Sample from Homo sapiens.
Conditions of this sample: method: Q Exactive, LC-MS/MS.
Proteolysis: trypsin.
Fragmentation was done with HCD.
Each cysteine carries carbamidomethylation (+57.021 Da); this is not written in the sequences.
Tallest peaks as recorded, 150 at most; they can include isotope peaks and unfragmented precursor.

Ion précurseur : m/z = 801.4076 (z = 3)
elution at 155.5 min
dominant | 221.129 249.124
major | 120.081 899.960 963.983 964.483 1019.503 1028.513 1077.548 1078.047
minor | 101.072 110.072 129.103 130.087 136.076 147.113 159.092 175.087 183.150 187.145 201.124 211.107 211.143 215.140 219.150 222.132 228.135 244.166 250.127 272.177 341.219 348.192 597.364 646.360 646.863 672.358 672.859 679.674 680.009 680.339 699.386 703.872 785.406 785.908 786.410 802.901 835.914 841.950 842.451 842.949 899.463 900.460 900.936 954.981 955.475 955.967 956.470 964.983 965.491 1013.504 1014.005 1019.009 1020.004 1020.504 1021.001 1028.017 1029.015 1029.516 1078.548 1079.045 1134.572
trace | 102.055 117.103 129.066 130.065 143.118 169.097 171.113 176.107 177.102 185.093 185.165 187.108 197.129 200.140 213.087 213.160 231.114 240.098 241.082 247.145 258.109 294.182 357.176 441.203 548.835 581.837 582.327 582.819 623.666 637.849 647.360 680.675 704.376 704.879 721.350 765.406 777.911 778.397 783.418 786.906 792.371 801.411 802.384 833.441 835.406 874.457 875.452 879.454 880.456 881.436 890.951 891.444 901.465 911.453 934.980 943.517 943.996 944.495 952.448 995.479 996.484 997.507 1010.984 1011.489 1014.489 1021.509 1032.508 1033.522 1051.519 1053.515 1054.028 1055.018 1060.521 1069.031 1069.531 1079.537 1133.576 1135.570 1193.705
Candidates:
1. TFVQEDIYDEFVERSVARAK | 99%
PTMs: none | Chemical formula: C107H164N28O35 | Monoisotopic mass: 2401.1914 Da | Error: +4.0 ppm | Share of listed intensity explained: 72% | From protein: Aldehyde dehydrogenase, mitochondrial (ALDH2, P05091) | Neutral mass: 2401.201 Da
Peak identities: 221.129 a2, 249.124 b2, 964.483 y16++ isotope, 1078.047 y18++ isotope, 1028.513 y17++ isotope, 120.081 immonium F, 899.960 y15++ isotope, 963.983 y16++, 1077.548 y18++, 1019.503 y17-NH3++, 964.983 y16++ 2nd isotope, 785.406 y13++, 1020.004 y17-NH3++ isotope, 1028.017 y17++, 785.908 y13++ isotope, 899.463 y15++, 1029.015 y17++ 2nd isotope, 1078.548 y18++ 2nd isotope, 842.451 y14++ isotope, 646.360 y11++, 900.460 y15++ 2nd isotope, 841.950 y14++, 955.475 y16-NH3++, 129.103 y1-H2O, 147.113 y1, 228.135 internal VQ, 646.863 y11++ isotope, 222.132 a2 isotope, 136.076 immonium Y, 1020.504 y17-NH3++ 2nd isotope, 101.072 immonium Q, 130.087 y1-NH3, 1079.045 y18++ 3rd isotope, 250.127 b2 isotope, 703.872 y12++, 842.949 y14++ 2nd isotope, 965.491 y16++ 3rd isotope, 348.192 b3, 786.410 y13++ 2nd isotope, 1029.516 y17++ 3rd isotope, 1019.009 y17-H2O++, 954.981 y16-H2O++, 201.124 y2-NH3, 219.150 internal FV-CO, 1021.001 y17-NH3++ 3rd isotope, 704.376 y12++ isotope, 258.109 internal QE, 890.951 y15-NH3++, 102.055 immonium E, 801.411 p+++, 247.145 internal FV, 581.837 y10++, 187.108 internal SV, 143.118 internal VA-CO, 357.176 internal VQE, 1069.031 y18-NH3++, 171.113 internal VA, 1069.531 y18-NH3++ isotope, 647.360 y11++ 2nd isotope, 637.849 y11-NH3++, 169.097 internal SV-H2O, 200.140 y2-H2O, 240.098 internal QE-H2O, 833.441 y14-NH3++, 786.906 y13++ 3rd isotope, 231.114 b2-H2O, 704.879 y12++ 2nd isotope